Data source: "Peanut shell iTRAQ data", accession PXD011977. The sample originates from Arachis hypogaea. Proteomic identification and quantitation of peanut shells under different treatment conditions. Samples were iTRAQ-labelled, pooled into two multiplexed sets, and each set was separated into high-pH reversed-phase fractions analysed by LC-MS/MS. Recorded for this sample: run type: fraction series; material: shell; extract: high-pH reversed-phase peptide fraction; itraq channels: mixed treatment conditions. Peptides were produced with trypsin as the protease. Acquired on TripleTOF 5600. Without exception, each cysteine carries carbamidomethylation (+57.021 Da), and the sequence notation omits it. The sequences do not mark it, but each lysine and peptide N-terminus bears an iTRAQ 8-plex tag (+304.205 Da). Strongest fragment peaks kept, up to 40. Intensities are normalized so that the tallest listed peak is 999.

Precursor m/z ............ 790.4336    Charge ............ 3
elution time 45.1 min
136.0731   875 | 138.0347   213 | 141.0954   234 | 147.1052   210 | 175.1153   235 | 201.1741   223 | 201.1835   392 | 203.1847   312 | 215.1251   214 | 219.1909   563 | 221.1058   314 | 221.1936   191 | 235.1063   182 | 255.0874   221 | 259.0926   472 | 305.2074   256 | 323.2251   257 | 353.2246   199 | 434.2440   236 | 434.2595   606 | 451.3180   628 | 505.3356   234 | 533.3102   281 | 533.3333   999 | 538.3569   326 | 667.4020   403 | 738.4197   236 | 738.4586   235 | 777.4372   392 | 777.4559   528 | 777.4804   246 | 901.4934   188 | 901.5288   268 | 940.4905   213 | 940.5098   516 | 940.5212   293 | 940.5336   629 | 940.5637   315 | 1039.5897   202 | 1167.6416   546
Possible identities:
1) EVPFYVAGMGLYAESK | near certain
Share of listed intensity explained: 44%
Backbone bonds with an ion: 11 of 15
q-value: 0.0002
Neutral mass: 2368.279 Da
Peak assignments:
m/z 451.3180: y1
m/z 538.3569: y2
m/z 667.4020: y3
m/z 738.4197: y4
m/z 901.4934: y5
m/z 434.2595: b1
m/z 533.3333: b2
m/z 777.4372: b4
m/z 940.5098: b5
m/z 1039.5897: b6
m/z 1167.6416: b8
m/z 505.3356: a2
m/z 136.0731: imm Y